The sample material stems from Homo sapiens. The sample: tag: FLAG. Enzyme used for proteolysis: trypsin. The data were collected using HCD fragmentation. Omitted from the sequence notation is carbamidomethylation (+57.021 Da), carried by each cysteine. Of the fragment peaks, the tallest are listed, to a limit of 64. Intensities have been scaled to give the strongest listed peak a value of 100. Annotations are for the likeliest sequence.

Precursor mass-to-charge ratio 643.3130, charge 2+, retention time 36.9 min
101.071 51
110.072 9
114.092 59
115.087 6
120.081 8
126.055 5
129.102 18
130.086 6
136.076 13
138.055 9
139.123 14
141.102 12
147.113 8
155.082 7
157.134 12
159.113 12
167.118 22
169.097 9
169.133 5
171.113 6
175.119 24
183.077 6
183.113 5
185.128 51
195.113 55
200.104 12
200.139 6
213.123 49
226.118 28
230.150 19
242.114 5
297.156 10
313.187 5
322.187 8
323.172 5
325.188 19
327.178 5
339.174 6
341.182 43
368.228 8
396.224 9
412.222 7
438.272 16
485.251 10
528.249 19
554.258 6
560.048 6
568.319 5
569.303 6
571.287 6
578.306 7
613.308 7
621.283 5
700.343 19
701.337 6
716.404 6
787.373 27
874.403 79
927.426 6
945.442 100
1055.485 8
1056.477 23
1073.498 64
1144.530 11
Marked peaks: 175.119 -> y1 +R; 322.187 -> y2 +F; 485.251 -> y3 +Y; 613.308 -> y4 +Q; 700.343 -> y5 +S; 787.373 -> y6 +S; 874.403 -> y7 +S; 945.442 -> y8 +A; 1073.498 -> y9 +Q; 1144.530 -> y10 +A; 213.123 -> b2 +[Acetyl]-VA; 341.182 -> b3 +Q; 412.222 -> b4 +A; 927.426 -> y8-18; 1055.485 -> y9-18; 1056.477 -> y9-17; 528.249 -> y9-18^2; 195.113 -> b2-18; 323.172 -> b3-18; 114.092 -> a1; 185.128 -> a2; 313.187 -> a3; 200.104 -> int AQ; 101.071 -> Imm-Q; 120.081 -> Imm-F; 136.076 -> Imm-Y
What it could be: {"[Acetyl]-VAQASSSQYFR": "very high"}
Calculated mass: 1284.6099 Da; Mass error: +1.2 ppm; Bonds covered: 10 of 10; Protein's organism: Homo sapiens; Observed mass: 1284.611 Da